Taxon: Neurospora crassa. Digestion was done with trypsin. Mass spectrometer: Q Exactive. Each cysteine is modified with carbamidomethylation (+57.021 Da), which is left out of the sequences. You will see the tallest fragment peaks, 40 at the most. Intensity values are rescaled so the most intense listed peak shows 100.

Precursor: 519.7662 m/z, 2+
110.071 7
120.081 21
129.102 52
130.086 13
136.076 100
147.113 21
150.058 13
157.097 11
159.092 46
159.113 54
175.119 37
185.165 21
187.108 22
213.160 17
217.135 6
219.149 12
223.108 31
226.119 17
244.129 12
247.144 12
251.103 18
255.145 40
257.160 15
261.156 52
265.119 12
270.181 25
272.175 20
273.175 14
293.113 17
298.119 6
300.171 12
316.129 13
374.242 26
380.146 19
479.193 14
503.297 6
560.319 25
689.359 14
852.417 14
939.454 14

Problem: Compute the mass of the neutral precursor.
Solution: That works out to 1037.518 Da: (m/z − 1.00728) × 2.

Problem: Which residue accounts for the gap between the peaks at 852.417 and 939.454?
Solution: Measured gap 87.037 versus residue mass 87.032: a match to serine (S).

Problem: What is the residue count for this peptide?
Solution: 8 amino acid residues.

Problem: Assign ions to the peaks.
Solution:
mz,ion
129.102,y1-H2O
130.086,y1-NH3
136.076,immonium Y
147.113,y1
159.092,immonium W
159.113,a2
187.108,b2
223.108,int. SY-CO
244.129,y2-NH3
251.103,int. SY
261.156,y2
265.119,int. YE-CO
272.175,int. WL-CO
293.113,int. YE
298.119,int. EW-H2O
300.171,int. WL
316.129,int. EW
374.242,y3
380.146,int. SYE
479.193,int. YEW
560.319,y4
689.359,y5
852.417,y6
939.454,y7

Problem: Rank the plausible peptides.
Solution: VSYEWLNK
Conf.: very strong
Next best: none

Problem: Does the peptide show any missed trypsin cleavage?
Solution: Zero missed sites.

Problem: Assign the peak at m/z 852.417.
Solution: That's y6 at m/z 852.417, in other words the last 6 residues (YEWLNK), charge 1+.